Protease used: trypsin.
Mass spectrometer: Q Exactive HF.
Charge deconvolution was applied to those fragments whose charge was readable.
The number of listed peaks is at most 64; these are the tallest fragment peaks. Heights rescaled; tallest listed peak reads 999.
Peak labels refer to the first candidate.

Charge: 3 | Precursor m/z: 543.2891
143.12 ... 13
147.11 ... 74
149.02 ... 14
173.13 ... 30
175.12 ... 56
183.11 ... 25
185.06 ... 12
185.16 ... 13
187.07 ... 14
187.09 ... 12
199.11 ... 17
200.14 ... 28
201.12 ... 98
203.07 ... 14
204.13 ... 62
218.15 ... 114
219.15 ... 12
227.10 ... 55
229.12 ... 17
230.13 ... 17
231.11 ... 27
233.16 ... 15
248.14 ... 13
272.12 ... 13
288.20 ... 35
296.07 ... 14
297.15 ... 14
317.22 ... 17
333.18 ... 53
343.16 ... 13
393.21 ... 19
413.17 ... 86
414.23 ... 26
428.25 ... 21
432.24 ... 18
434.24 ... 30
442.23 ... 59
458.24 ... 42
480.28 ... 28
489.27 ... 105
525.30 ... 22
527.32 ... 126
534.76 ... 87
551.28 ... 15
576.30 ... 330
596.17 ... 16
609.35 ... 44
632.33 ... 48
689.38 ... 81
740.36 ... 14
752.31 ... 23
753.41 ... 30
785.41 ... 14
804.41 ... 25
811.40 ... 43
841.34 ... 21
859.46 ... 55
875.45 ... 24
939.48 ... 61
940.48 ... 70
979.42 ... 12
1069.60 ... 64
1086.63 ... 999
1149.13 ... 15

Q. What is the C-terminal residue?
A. K, that is, lysine.

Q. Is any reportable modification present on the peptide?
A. Modifications to report: none.

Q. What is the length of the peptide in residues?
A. The peptide is 16 residues long.

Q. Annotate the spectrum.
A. {"147.11": "y1", "200.14": "y2-18", "201.12": "y2-17", "218.15": "y2", "272.12": "int GVD", "333.18": "y3", "343.16": "int GVDA", "413.17": "int PEAD", "414.23": "y4-18", "428.25": "b4", "432.24": "y4", "489.27": "y5", "527.32": "b5", "551.28": "y11(2+)", "576.30": "y6", "689.38": "y7", "753.41": "b7", "804.41": "y8", "875.45": "y9", "939.48": "b9", "940.48": "b9 M+1"}

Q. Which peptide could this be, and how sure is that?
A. LKADVPEADLSGVDAK - 0.99